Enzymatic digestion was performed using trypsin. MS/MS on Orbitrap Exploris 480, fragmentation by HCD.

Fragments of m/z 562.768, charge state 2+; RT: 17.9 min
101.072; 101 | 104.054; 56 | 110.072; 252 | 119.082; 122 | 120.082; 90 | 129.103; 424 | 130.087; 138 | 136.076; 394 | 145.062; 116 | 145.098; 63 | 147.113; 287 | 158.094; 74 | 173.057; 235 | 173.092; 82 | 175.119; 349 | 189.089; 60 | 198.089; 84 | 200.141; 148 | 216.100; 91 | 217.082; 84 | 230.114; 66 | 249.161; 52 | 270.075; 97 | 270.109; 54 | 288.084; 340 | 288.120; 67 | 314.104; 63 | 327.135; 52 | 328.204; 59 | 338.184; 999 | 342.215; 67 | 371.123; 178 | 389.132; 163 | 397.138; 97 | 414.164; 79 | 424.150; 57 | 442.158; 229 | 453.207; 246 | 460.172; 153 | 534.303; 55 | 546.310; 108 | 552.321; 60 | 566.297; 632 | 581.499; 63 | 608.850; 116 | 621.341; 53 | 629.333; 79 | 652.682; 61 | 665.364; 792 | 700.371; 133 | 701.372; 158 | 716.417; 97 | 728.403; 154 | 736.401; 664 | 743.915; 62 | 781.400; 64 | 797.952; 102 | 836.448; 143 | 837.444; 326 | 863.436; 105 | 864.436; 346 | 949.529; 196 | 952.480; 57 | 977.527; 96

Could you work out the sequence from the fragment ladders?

Neutral mass 1123.521 Da (precursor m/z 562.768, 2+).

Starting from water plus a proton (19.018), the y series reads from the C-terminus:
y1 175.119: +156.101 = R
y2 338.184: +163.065 = Y
y3 453.207: +115.023 = D
y4 566.297: +113.090 = L/I
y5 665.364: +99.067 = V
y6 736.401: +71.037 = A
y7 837.444: +101.043 = T
y8 952.480: +115.036 = D
MH+ minus the last y ion: 172.05 = perhaps D + G (order unknown)

With a proton (1.007) as the starting point, the b ladder from the N-terminus reads:
b2 173.057: +172.050 = perhaps D + G (order unknown)
b3 288.084: +115.027 = D
b4 389.132: +101.048 = T
b5 460.172: +71.040 = A

Result: (172.050 Da)DTAVLDYR, incomplete where a mass is shown. I and L are not distinguished.

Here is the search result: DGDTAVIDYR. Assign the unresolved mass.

DG weighs 172.048, for the gap of 172.050.
The whole peptide comes to 1123.515 Da, against 1123.521 measured.

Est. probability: 99%
Fragment annotation: 136.076 -> immonium Y, 145.062 -> a2, 145.098 -> int. TA-CO, 158.094 -> y1-NH3, 173.057 -> b2, 173.092 -> int. TA, 175.119 -> y1, 189.089 -> int. DT-CO, 217.082 -> int. DT, 270.075 -> b3-H2O, 270.109 -> int. DTA-H2O, 288.084 -> b3, 288.120 -> int. DTA, 338.184 -> y2, 371.123 -> b4-H2O, 389.132 -> b4, 442.158 -> b5-H2O, 453.207 -> y3, 460.172 -> b5, 566.297 -> y4, 665.364 -> y5, 736.401 -> y6, 837.444 -> y7, 952.480 -> y8